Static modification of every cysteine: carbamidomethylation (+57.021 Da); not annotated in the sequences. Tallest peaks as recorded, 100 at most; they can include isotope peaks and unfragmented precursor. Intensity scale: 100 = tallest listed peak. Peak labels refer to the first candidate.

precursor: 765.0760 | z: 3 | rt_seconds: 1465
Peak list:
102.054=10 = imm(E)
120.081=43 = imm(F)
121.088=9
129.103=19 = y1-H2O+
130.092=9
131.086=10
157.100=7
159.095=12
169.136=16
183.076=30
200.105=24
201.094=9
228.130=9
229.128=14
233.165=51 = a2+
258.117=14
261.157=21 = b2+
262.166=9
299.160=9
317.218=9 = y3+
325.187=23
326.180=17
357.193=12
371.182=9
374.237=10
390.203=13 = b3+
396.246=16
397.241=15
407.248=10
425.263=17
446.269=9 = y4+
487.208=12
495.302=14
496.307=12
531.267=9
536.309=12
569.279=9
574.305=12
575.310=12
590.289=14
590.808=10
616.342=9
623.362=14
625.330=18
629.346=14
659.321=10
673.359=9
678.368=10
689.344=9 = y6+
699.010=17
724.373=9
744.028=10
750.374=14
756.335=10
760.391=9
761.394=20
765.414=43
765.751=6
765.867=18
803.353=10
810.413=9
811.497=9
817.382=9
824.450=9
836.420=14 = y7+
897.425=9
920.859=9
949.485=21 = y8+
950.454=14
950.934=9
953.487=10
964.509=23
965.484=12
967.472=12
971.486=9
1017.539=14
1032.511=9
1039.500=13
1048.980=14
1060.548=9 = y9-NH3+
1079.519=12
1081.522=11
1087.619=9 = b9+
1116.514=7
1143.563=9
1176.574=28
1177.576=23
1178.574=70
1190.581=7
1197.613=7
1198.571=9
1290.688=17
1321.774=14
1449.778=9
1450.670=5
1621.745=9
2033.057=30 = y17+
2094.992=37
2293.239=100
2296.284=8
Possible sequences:
1) FIEQEKAKLEQLFQDEVAK (very likely, 90%)
Mods: none
Elemental formula: C104H165N25O33
Matched intensity: 18%
Backbone bonds with an ion: 8 of 18
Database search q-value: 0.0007
Protein: Plectin (PLEC, Q15149)
Species: Homo sapiens
Order not shown by the fragments: F1-I2, Q4-L9, E10-Q11, Q14-D15, V17-K19

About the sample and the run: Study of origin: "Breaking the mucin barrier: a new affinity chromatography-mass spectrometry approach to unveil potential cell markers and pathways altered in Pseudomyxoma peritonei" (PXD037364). Species in the dataset: Homo sapiens and Trypanosoma cruzi cruzi. The study develops an affinity chromatography protocol to deplete glycoproteins, albumin and immunoglobulins from mucinous pseudomyxoma peritonei tumours so that their proteome can be measured. Soft and hard mucin samples from low- and high-grade tumours were compared with control appendix and normal colon tissue by SWATH label-free quantification. The protease here was trypsin. The peptides were measured on TripleTOF 6600.